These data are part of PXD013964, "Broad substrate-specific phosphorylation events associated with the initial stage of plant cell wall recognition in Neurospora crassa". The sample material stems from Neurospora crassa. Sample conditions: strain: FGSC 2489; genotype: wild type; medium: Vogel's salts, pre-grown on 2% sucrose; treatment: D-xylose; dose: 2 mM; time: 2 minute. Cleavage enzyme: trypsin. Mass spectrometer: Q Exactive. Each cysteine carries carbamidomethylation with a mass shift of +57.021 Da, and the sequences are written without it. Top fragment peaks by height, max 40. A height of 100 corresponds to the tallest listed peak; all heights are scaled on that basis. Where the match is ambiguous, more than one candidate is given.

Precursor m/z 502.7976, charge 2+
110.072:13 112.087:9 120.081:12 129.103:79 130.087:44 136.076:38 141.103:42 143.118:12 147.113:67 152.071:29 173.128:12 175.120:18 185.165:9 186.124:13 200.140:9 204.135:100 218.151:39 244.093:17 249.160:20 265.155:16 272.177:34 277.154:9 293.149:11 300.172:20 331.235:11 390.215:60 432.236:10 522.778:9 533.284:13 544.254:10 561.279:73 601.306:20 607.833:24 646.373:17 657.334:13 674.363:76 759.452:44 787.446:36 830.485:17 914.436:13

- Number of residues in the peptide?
  It has 8 residues.

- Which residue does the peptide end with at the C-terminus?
  K, that is, lysine.

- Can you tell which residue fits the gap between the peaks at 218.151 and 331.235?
  Observed difference: 113.084. Matching residue: leucine or isoleucine (L/I). Residue mass: 113.084.

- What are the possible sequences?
  RFQELIAK
How sure: 99%

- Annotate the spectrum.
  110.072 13 ?
112.087 9 immonium R-NH3
120.081 12 immonium F
129.103 79 y1-H2O
130.087 44 y1-NH3
136.076 38 ?
141.103 42 ?
143.118 12 ?
147.113 67 y1
152.071 29 ?
173.128 12 ?
175.120 18 ?
185.165 9 ?
186.124 13 ?
200.140 9 y2-H2O
204.135 100 ?
218.151 39 y2
244.093 17 ?
249.160 20 ?
265.155 16 ?
272.177 34 ?
277.154 9 ?
293.149 11 ?
300.172 20 ?
331.235 11 y3
390.215 60 ?
432.236 10 b3
522.778 9 ?
533.284 13 a4
544.254 10 b4-NH3
561.279 73 b4
601.306 20 ?
607.833 24 ?
646.373 17 ?
657.334 13 b5-NH3
674.363 76 b5
759.452 44 a6
787.446 36 b6
830.485 17 y7-H2O
914.436 13 ?

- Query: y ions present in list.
  y1, y2 and y3.

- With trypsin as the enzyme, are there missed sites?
  1; cleavage was missed after R1.

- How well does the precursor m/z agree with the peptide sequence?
  Referenced to the computed m/z of 502.7980, the error is -0.8 ppm.

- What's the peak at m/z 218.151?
  Assignment for m/z 218.151: y2, i.e. the last 2 residues (AK), charge 1+.